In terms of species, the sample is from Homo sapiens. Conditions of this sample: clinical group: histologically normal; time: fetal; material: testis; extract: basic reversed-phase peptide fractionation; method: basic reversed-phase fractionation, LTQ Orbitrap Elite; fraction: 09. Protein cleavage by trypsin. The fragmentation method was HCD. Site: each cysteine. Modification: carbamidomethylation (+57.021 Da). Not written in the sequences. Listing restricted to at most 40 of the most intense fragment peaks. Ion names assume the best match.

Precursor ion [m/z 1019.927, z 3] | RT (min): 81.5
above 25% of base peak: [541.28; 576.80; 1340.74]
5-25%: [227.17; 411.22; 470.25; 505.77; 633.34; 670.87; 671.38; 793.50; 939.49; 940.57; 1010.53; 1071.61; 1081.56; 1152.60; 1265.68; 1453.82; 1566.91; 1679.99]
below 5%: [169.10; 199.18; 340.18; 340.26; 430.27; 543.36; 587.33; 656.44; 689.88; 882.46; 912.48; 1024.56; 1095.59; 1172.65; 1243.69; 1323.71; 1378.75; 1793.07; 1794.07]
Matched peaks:
169.10 b2
199.18 int(LL-CO)
227.17 int(LL)
340.18 int(PLE)
340.26 int(LLL)
411.22 b4
430.27 y4
543.36 y5
656.44 y6
670.87 y12^2
671.38 y12^2 13C
793.50 y7
882.46 b9
939.49 b10
940.57 y8
1010.53 b11
1071.61 y9
1081.56 b12
1152.60 b13
1172.65 y10
1243.69 y11
1265.68 b14
1323.71 y12-NH3
1340.74 y12
1378.75 b15
1453.82 y13
1566.91 y14
1679.99 y15
1793.07 y16
1794.07 y16 13C
Likeliest peptide: APLEFGGPLGAAALLLLLPATMFHLLLAAR [0.65]; or PALEFGGPLGAAALLLLLPATMFHLLLAAR [0.35]
The order of two neighbouring residues is in doubt.
Precursor neutral mass: 3056.759 Da